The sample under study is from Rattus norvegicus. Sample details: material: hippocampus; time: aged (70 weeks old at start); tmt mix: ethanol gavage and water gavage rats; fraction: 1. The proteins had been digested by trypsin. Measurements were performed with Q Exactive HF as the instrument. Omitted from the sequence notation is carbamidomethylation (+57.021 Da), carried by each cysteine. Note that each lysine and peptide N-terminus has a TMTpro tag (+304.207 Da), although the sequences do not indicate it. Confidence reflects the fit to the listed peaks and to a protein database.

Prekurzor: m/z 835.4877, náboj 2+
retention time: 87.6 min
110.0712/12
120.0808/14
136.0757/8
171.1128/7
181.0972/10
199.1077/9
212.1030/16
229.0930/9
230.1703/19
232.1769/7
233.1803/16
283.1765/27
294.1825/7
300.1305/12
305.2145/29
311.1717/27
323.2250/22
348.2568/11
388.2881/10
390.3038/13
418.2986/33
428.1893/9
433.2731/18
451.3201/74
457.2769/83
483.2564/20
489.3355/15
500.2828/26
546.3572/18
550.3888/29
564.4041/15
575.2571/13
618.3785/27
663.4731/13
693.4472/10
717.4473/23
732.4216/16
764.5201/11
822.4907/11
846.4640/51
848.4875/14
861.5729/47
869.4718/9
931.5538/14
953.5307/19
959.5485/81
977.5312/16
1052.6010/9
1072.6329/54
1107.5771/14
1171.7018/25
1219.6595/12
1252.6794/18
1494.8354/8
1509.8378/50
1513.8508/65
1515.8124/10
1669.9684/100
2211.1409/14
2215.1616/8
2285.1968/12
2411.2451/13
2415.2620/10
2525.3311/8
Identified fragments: 451.3201 is y1 +K | 564.4041 is y2 +L | 693.4472 is y3 +E | 822.4907 is y4 +E | 953.5307 is y5 +M | 1052.6010 is y6 +V | 1252.6794 is y8 +AE | 418.2986 is b1 +I | 489.3355 is b2 +A | 618.3785 is b3 +E | 717.4473 is b4 +V | 848.4875 is b5 +M | 977.5312 is b6 +E | 1219.6595 is b8 +EL | 390.3038 is a1 | 1669.9684 is parent | 305.2145 is cleaved tag
Proposed peptides:
#1 IAEVMEELK - almost certain
Formula: C62[13C]14H130N12[15N]4O22S
Calculated mass: 1668.9617 Da
Precursor mass error: -0.5 ppm
Matched intensity: 31%
Backbone bonds with an ion: 8 of 8
Residues whose order the peaks leave open: none